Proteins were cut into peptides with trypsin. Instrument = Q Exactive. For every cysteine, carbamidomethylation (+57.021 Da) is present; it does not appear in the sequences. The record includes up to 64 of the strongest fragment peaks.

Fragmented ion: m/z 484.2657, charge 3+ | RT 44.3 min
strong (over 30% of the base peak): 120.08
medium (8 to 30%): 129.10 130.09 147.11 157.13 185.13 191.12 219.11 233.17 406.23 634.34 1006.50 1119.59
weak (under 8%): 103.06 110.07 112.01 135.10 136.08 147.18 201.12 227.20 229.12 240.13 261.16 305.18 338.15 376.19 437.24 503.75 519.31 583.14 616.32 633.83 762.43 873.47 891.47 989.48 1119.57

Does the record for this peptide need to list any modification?
No modification to report.

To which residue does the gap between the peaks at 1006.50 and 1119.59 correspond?
Observed difference: 113.09. Matching residue: leucine or isoleucine (L/I). Residue mass: 113.08.

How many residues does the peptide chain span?
Peptide length = 13 residues.

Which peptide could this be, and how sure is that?
IAFLDEKDLTGTK, near certain, 99%

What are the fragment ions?
147.11: y1+; 305.18: y3+; 406.23: y4+; 519.31: y5+; 634.34: y6+; 762.43: y7+; 891.47: y8+; 1006.50: y9+; 503.75: y9++; 1119.59: y10+; 633.83: y11++; 185.13: b2+; 129.10: y1-H2O+; 130.09: y1-NH3+; 873.47: y8-H2O+; 437.24: y8-H2O++; 989.48: y9-NH3+; 157.13: a2+; 191.12: int. AF-CO; 201.12: int. LD-CO; 219.11: int. AF; 229.12: int. LD; 233.17: int. FL-CO; 261.16: int. FL; 376.19: int. FLD; 120.08: imm F

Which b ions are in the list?
b2.